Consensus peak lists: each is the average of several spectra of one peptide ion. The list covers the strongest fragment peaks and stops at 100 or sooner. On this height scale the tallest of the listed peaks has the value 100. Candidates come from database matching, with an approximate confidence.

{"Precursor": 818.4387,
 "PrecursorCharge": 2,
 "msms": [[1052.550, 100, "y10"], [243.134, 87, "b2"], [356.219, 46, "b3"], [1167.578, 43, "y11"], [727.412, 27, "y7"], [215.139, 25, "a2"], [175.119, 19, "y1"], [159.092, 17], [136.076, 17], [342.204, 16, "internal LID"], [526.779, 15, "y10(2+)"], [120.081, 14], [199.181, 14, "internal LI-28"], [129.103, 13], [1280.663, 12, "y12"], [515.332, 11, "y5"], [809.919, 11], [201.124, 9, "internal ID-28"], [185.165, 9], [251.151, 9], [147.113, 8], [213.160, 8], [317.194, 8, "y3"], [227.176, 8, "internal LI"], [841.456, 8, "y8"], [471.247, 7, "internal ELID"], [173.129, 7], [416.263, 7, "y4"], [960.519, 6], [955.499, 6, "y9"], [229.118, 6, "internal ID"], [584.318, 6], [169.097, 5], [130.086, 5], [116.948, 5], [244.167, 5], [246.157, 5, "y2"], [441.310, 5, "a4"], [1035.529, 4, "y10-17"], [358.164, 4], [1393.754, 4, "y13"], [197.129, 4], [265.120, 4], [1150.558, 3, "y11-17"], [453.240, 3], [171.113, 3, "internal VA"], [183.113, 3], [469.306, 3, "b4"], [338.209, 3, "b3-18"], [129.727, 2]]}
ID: LELIDPNNPDVVAAR
Certainty: 99%
Modified residues: none; Monoisotopic mass: 1634.8628 Da; Explained intensity: 75%; Cleavages seen: 12 of 14; Protein match: Cellulose synthase operon protein C (bcsC, P37650); Taxon: Escherichia coli; Order not fixed by the main ion series: L1-E2, P9-D10

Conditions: Sample organism: Escherichia coli. Peptide fragmentation: HCD.